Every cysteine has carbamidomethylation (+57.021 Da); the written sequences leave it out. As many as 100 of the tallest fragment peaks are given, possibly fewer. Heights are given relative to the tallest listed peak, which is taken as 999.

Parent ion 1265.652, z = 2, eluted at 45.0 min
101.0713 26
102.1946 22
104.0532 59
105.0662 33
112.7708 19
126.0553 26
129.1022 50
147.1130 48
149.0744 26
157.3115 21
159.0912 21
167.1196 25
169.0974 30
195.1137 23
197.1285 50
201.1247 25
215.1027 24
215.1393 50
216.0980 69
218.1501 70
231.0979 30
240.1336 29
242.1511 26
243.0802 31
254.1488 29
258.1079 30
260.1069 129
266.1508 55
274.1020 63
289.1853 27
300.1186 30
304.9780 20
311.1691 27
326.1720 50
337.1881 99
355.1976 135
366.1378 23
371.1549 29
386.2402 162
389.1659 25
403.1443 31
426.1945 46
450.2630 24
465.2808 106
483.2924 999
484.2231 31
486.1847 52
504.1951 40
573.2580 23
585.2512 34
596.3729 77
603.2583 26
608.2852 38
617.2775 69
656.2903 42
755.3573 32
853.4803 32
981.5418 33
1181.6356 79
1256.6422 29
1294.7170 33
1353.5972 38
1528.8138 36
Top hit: ITESADVASQYAISLQEQLPPAAK
Conf.: 50%
Alternatives: ITESADVASQYAISIQEQLPPAAK (50%)
The I/L forms fit the peaks equally well.
Observed mass: 2529.289 Da
Peak identities (best match):
  101.0713 Q immonium
  129.1022 y1-H2O
  147.1130 y1
  167.1196 PP-CO internal
  169.0974 PA internal
  195.1137 PP internal
  197.1285 b2-H2O
  201.1247 y2-NH3
  215.1027 DV internal
  215.1393 b2
  216.0980 SQ internal
  218.1501 y2
  231.0979 TE internal
  240.1336 PAA internal
  242.1511 LQ internal
  258.1079 QE internal
  266.1508 PPA internal
  274.1020 SAD internal
  289.1853 y3
  326.1720 b3-H2O
  337.1881 PPAA internal
  386.2402 y4
  389.1659 TESA internal
  403.1443 ESAD internal
  483.2924 y5
  596.3729 y6
  617.2775 b6
  853.4803 y8
  981.5418 y9
  1181.6356 y11
  1256.6422 precursor-H2O 2+
  1294.7170 y12
  1528.8138 y14

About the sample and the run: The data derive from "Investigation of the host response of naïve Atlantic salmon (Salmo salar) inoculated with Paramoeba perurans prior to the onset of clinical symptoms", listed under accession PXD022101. Sampled organism(s): Salmo salar. Proteins were proteolysed with trypsin. Data were collected with HCD fragmentation on Q Exactive.